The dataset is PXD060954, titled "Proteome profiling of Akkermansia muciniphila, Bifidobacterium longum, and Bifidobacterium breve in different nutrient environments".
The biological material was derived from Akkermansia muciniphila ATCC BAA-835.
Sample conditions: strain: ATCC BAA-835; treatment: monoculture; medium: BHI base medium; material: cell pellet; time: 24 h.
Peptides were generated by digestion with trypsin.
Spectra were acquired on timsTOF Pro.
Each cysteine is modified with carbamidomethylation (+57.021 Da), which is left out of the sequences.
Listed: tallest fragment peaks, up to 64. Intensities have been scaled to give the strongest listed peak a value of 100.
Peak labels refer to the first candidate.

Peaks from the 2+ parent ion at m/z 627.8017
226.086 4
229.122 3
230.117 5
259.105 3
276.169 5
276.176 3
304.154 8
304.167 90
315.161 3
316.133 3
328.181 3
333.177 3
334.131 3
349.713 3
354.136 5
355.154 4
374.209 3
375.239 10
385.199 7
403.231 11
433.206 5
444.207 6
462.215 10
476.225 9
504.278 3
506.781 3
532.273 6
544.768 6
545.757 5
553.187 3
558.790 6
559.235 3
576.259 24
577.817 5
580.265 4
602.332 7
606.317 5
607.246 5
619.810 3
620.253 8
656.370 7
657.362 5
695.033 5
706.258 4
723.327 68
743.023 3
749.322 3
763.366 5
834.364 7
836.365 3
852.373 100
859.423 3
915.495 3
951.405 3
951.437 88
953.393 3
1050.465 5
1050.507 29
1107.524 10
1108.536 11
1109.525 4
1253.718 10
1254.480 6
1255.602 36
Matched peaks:
a3 276.169
b3 304.167
y3-H2O 315.161
y3 333.177
a4 375.239
b4 403.231
y4-H2O 444.207
y4 462.215
y8++ 476.225
a5 504.278
b5 532.273
y10-NH3++ 545.757
y5-NH3 559.235
y5 576.259
y6 723.327
y7-H2O 834.364
y7 852.373
y8 951.437
y9 1050.507
y10 1107.524
y10 13C 1108.536
Sequence: FGVVEFNEEGK
Estimated probability: 99%
Formula: C57H83N13O19
Mass error: -3.2 ppm
Bond coverage: 8 of 10
Protein: Glucose-1-phosphate thymidylyltransferase (Amuc_0208, B2UMA3)
Protein positions: 143-153
Species: Akkermansia muciniphila
Observed mass: 1253.589 Da
Stretches of unproven order: E9-K11